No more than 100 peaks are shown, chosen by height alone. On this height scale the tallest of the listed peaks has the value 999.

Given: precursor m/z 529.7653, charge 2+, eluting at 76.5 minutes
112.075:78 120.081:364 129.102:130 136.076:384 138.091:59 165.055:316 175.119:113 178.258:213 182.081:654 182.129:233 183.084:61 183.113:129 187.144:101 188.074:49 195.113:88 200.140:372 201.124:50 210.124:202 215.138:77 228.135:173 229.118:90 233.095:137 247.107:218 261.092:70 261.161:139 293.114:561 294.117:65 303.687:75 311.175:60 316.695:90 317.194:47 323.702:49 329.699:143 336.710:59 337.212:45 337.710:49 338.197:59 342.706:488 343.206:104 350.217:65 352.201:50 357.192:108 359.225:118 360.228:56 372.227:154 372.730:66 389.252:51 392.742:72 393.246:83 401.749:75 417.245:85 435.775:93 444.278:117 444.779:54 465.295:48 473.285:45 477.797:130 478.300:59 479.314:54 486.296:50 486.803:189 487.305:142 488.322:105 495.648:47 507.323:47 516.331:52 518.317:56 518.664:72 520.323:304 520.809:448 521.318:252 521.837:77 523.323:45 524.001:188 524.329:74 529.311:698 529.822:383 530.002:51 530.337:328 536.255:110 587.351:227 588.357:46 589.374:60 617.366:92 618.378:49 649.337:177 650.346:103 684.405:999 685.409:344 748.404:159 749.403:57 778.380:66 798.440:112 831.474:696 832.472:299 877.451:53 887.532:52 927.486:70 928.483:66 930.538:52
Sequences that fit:
1) MEKFLVEY (confidence 0.99)
Chemical formula: C50H75N9O14S
Calculated mass: 1057.5154 Da
Mass error: +0.6 ppm
Share of listed intensity explained: 22%
Bonds covered: 6 of 7
Source protein: Histone acetyltransferase type B catalytic subunit (HAT1, O14929)
Protein's organism: Homo sapiens
Peak identities:
182.081 y1
798.440 y6
927.486 y7
261.092 b2
536.255 b4
649.337 b5
748.404 b6
877.451 b7
293.114 y2-H2O
233.095 a2
360.228 int. FLV
488.322 int. KFLV
120.081 immonium F
136.076 immonium Y
183.084 y1 13C
294.117 y2-H2O 13C
650.346 b5 13C
749.403 b6 13C
928.483 y7 13C

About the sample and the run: The sample originates from Homo sapiens. No protease digestion was performed before the peptides were measured. Fragmentation type: HCD.